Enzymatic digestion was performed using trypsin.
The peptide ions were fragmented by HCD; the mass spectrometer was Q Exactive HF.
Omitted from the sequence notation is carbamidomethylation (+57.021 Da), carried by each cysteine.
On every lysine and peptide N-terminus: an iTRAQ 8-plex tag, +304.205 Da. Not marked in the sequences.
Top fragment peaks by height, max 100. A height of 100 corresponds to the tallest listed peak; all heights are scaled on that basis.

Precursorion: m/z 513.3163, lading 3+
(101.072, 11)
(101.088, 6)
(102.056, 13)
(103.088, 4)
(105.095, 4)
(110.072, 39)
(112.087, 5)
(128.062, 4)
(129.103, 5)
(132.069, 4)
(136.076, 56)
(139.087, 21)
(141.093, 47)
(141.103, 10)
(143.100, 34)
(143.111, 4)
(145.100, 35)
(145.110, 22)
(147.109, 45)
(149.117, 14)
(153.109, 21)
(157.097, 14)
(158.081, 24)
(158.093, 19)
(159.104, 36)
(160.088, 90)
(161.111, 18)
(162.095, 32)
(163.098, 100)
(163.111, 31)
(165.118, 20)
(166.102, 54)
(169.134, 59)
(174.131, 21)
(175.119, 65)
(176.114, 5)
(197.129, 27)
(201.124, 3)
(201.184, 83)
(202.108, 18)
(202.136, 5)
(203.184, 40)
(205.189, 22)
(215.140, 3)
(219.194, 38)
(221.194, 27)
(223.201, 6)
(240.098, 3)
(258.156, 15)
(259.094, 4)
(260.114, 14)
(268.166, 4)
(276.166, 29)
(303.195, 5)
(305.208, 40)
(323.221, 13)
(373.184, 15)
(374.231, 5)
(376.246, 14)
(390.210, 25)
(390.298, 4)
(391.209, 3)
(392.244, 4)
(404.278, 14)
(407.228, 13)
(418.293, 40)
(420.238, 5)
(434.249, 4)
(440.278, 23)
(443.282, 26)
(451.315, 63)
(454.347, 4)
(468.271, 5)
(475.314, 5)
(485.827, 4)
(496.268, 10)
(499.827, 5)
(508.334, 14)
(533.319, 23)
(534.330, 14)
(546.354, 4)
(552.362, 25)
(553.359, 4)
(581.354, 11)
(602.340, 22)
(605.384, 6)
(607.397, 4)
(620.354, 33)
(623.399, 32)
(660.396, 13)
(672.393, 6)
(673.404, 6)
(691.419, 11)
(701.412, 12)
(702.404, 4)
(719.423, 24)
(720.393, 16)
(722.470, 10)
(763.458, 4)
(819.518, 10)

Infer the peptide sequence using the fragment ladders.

The precursor sits at m/z 513.3163 with charge 3+, so the neutral mass is 1536.927 Da.

From the C-terminus, the y series, with water plus one proton (19.018) as its origin:
y1 451.315: +432.297 = K(+304.21)
y2 552.362: +101.047 = T
y3 623.399: +71.037 = A
y4 722.470: +99.071 = V
y5 819.518: +97.048 = P
Remaining mass between the last y ion and MH+: 718.42 = an unread stretch

Beginning at a proton (1.007), read the b ions from the N-terminus:
b1 418.293: +417.286 = L/I with the terminal +304.21
b2 533.319: +115.026 = D
b3 620.354: +87.035 = S
b4 719.423: +99.069 = V

For the matched peptide, LDSVPVATK, the calculated mass is 1536.934 Da. The mass differences alone cannot distinguish L from I.

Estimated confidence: 99%
Annotation: 451.315 -> y1, 305.208 -> tag ion, 418.293 -> b1, 620.354 -> b3, 623.399 -> y3, 552.362 -> y2, 719.423 -> b4, 533.319 -> b2, 602.340 -> b3-H2O, 701.412 -> b4-H2O, 722.470 -> y4, 819.518 -> y5, 605.384 -> y3-H2O, 303.195 -> y3-H2O^2, 390.298 -> a1